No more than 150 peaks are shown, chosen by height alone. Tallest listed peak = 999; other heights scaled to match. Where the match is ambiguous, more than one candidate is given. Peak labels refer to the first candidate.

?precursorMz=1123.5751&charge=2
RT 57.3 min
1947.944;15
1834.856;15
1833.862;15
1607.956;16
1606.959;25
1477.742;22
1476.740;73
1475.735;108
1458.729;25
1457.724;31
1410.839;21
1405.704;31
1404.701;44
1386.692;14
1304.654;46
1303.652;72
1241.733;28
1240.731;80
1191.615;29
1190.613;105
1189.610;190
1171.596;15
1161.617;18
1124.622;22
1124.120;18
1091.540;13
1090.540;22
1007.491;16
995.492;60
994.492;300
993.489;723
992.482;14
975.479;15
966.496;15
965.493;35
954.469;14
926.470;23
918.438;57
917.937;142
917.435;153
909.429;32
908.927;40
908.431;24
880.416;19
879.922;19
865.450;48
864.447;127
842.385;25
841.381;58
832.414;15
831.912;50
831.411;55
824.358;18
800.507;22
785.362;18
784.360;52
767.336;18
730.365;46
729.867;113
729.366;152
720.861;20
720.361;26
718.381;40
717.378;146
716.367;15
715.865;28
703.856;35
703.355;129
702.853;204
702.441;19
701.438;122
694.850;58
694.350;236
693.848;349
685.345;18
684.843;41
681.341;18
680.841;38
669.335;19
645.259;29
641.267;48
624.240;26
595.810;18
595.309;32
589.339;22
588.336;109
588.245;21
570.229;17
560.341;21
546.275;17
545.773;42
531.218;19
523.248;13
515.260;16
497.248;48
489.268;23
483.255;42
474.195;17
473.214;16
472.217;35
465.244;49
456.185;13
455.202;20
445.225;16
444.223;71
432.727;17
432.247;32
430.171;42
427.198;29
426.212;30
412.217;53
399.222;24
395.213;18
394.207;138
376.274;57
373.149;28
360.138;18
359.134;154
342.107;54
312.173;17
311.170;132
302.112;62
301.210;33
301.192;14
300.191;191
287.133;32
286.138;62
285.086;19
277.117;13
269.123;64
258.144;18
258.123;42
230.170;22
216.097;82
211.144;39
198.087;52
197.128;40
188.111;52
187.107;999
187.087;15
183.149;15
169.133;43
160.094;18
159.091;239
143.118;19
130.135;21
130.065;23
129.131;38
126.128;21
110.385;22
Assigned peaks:
* 126.128 = reporter
* 129.131 = reporter
* 130.135 = reporter
* 159.091 = imm(W)
* 160.094 = imm(W) isotope
* 169.133 = internal-PV-CO
* 183.149 = internal-IP-CO
* 187.107 = y2
* 188.111 = y2 isotope
* 197.128 = internal-PV
* 198.087 = internal-NT-H2O
* 211.144 = internal-IP
* 216.097 = internal-NT
* 230.170 = intact tag
* 258.123 = internal-AW
* 269.123 = internal-NTA-H2O
* 277.117 = internal-EF
* 286.138 = internal-GVE
* 287.133 = internal-NTA
* 300.191 = y3
* 301.192 = y3 isotope
* 301.210 = b1
* 302.112 = internal-WD
* 311.170 = internal-PVN
* 312.173 = internal-PVN isotope
* 359.134 = internal-WDG
* 360.138 = internal-WDG isotope
* 373.149 = internal-AWD
* 399.222 = internal-DGII
* 412.217 = internal-PVNT
* 430.171 = internal-AWDG
* 432.247 = b2
* 472.217 = internal-WDGI
* 473.214 = internal-NTAW
* 474.195 = internal-TAWD
* 483.255 = internal-PVNTA
* 489.268 = b3
* 560.341 = a4
* 588.336 = b4
* 589.339 = b4 isotope
* 669.335 = internal-PVNTAW
* 717.378 = b5
* 718.381 = b5 isotope
* 864.447 = b6
* 865.450 = b6 isotope
* 965.493 = a7
* 966.496 = a7 isotope
* 975.479 = b7-H2O
* 993.489 = b7
* 994.492 = b7 isotope
* 995.492 = b7 2nd isotope
* 1090.540 = b8
* 1091.540 = b8 isotope
* 1161.617 = a9
* 1171.596 = b9-H2O
* 1189.610 = b9
* 1190.613 = b9 isotope
* 1191.615 = b9 2nd isotope
* 1303.652 = b10
* 1304.654 = b10 isotope
* 1386.692 = b11-H2O
* 1404.701 = b11
* 1405.704 = b11 isotope
* 1457.724 = b12-H2O
* 1458.729 = b12-H2O isotope
* 1475.735 = b12
* 1476.740 = b12 isotope
* 1477.742 = b12 2nd isotope
* 1833.862 = b15
* 1834.856 = b15 isotope
Match: [TMT6plex]-AMGVEFEPVNTAWDGIIPA - 0.99
Modified residues: a TMT 6/10/11-plex tag on the N-terminus
Chemical formula: C100[13C]4H157N22[15N]O30S
Error: +2.9 ppm
Share of listed intensity explained: 59%
Protein match: Amino acid ABC transporter substrate-binding protein (DQK91_19230, A0A6P1ZBH2)
Residues: 74-92
Taxon: Oceanidesulfovibrio marinus
Neutral mass: 2245.136 Da
Specificity: one end was not made by the enzyme

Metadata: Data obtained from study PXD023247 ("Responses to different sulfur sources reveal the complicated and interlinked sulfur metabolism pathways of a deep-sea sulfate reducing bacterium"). Source organism: Oceanidesulfovibrio marinus. Proteolytic enzyme: trypsin. Data were collected with HCD fragmentation on Q Exactive Plus.